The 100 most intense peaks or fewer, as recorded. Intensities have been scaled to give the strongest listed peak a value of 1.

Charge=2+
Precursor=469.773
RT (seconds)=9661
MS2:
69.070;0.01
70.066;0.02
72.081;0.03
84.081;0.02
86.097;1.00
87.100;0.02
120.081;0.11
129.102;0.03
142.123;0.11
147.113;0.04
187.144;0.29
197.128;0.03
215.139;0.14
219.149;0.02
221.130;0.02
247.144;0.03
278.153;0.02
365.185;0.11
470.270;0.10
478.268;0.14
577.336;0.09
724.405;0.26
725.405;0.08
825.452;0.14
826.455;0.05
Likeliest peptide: ITFVLSMK - 99%
Modified residues: none
Chemical formula: C44H75N9O11S
Bond coverage: 7 of 7
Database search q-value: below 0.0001
Neutral mass: 937.531 Da
Stretches of unproven order: none
Explained peaks: 147.11 [y1], 278.15 [y2], 365.19 [y3], 478.27 [y4], 577.34 [y5], 724.41 [y6], 825.45 [y7], 215.14 [b2], 129.10 [y1-H2O], 197.13 [b2-H2O], 187.14 [a2], 219.15 [internal FV-CO], 247.14 [internal FV], 72.08 [imm. V], 84.08 [imm. K-NH3], 86.10 [imm. L/I], 120.08 [imm. F], 87.10 [imm. L/I 13C], 725.41 [y6 13C], 826.46 [y7 13C]

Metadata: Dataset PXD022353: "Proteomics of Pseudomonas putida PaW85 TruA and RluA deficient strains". Taxon: Pseudomonas putida KT2440. Sample conditions: strain: PaW85 (KT2440 isogenic); material: whole cells; genotype: rluA deletion; medium: M9 glucose + casamino acids; time: mid-log phase. Enzymatic digestion was performed using trypsin. Measured on LTQ Orbitrap XL.